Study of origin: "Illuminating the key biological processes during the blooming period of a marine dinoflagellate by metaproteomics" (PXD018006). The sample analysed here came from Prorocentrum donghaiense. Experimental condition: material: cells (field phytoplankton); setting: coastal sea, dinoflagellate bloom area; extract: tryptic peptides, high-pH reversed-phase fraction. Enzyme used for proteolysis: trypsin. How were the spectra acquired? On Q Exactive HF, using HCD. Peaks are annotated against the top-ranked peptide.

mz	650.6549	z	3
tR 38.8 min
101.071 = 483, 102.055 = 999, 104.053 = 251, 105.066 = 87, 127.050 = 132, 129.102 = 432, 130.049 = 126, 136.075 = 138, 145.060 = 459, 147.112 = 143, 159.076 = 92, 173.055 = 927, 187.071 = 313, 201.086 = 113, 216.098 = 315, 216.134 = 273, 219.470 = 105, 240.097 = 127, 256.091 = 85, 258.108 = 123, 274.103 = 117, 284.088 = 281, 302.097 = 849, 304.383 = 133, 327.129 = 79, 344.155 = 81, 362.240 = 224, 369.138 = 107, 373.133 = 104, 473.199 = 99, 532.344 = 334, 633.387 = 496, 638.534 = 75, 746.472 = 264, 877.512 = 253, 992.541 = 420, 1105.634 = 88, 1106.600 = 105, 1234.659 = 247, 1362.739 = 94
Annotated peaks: 147.112 = y1 +K, 362.240 = y3 +SK, 532.344 = y5 +GL, 633.387 = y6 +T, 746.472 = y7 +L, 877.512 = y8 +M, 992.541 = y9 +D, 1105.634 = y10 +I, 1234.659 = y11 +E, 1362.739 = y12 +Q, 173.055 = b2 +DG, 302.097 = b3 +E, 373.133 = b4 +A, 129.102 = y1-H2O, 284.088 = b3-H2O, 145.060 = a2, 274.103 = a3, 159.076 = int AS, 187.071 = int GE, 201.086 = int EA, 216.098 = int SQ, 216.134 = int SK, 240.097 = int QE-H2O, 258.108 = int QE, 344.155 = int SQQ, 473.199 = int SQQE, 101.071 = immonium Q, 102.055 = immonium E, 104.053 = immonium M
Matches:
  DGEASQQEIDMLTGLSKK [99%]
Mods: none | Monoisotopic mass: 1948.9412 Da | Error: +0.9 ppm | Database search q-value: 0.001 | Protein: FACT complex subunit (PCOR1329_LOCUS72077, A0ABN9WZM5) | Protein positions: 226-243